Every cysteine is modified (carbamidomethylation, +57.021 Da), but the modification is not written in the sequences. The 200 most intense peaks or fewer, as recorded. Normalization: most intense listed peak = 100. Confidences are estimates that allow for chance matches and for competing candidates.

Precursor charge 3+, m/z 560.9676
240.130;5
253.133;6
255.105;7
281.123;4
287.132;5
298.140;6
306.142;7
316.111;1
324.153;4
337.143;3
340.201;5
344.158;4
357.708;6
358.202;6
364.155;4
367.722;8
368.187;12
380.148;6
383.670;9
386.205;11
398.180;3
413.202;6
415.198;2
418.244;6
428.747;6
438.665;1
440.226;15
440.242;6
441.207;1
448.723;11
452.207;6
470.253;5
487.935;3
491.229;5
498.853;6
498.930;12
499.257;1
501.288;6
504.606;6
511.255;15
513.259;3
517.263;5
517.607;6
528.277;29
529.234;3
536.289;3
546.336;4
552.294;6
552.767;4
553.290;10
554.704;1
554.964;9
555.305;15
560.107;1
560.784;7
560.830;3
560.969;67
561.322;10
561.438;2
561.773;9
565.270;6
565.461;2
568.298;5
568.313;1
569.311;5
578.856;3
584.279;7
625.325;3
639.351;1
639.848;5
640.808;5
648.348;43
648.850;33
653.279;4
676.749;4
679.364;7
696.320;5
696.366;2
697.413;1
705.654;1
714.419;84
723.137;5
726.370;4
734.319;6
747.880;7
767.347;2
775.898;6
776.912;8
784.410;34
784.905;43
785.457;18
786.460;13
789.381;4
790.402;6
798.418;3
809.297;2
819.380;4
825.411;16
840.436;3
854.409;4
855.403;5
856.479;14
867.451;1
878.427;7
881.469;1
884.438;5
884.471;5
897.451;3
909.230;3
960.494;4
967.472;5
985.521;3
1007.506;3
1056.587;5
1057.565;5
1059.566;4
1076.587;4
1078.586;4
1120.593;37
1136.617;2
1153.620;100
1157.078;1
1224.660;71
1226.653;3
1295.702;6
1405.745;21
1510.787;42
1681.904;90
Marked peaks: 240.130 is b3-H2O+ | 298.140 is internal-PAE | 344.158 is internal-GSQA | 357.708 is y7++ | 368.187 is b4-H2O+ | 386.205 is b4+ | 428.747 is y9++ | 511.255 is b6-NH3+ | 528.277 is b6+ | 554.964 is precursor-H2O+++ | 560.969 is precursor+++ | 568.298 is y12-H2O++ | 568.313 is internal-PAKEAA | 625.325 is b7+ | 639.351 is y14-H2O++ | 639.848 is y14-NH3++ | 648.348 is y14++ | 648.850 is y14++ iso1 | 696.366 is b8+ | 714.419 is y7+ | 775.898 is y17-NH3++ | 784.410 is y17++ | 784.905 is y17++ iso1 | 785.457 is y8+ | 786.460 is y8+ iso1 | 825.411 is b9+ | 856.479 is y9+ | 878.427 is b10-H2O+ | 967.472 is b11+ | 985.521 is y10+ | 1056.587 is y11+ | 1136.617 is y12-NH3+ | 1153.620 is y12+ | 1224.660 is y13+ | 1295.702 is y14+ | 1405.745 is y15-H2O+ | 1510.787 is y16+
Ranked matches:
  IGSQAAPAEAAPAKEAAK	0.99
Elemental formula: C72H121N21O25
Monoisotopic mass: 1679.8842 Da
Precursor error: -1.9 ppm
Order not fixed by the main ion series: S3-Q4, P12-K18

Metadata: Sample species: Nicotiana benthamiana. Sample conditions: material: leaf; treatment: TurboID-EYFP-p14 (bait); extract: streptavidin enrichment of biotinylated proteins; dose: 200 µM biotin; time: 40 h post-infiltration plus 6 h biotin; method: timsTOF Pro 2, DDA. Digestion of the proteins employed trypsin.